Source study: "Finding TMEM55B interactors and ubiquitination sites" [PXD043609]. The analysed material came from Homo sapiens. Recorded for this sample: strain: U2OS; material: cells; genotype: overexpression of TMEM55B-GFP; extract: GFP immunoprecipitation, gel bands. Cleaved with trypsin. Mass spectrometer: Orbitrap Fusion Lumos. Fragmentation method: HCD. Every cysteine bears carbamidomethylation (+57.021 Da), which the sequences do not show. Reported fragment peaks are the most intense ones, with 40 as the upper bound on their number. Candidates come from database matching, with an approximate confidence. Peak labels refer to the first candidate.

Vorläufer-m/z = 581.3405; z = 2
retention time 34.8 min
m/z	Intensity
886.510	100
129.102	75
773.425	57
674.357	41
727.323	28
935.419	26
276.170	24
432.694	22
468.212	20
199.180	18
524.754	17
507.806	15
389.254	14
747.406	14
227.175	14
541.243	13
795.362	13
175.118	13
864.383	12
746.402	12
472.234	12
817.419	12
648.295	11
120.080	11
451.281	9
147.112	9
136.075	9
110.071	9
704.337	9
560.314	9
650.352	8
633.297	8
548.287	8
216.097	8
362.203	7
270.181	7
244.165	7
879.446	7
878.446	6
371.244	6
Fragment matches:
  175.118 y1 +R
  560.314 y5
  674.357 y6 +N
  773.425 y7 +V
  886.510 y8 +L
  507.806 y9++ +K
  276.170 b2 +FK
  389.254 b3 +L
  371.244 b3-H2O
  120.080 F immonium
Leading candidate: FKLVNSANIR
Reliability: firm
Calculated monoisotopic mass: 1160.6666 Da
Precursor error: -0.1 ppm
Matched intensity: 40%
Backbone bonds with an ion: 6 of 9
Protein match: Nocturnin (NOCT, Q9UK39)
Protein positions: 245-254
Stretches of unproven order: S6-I9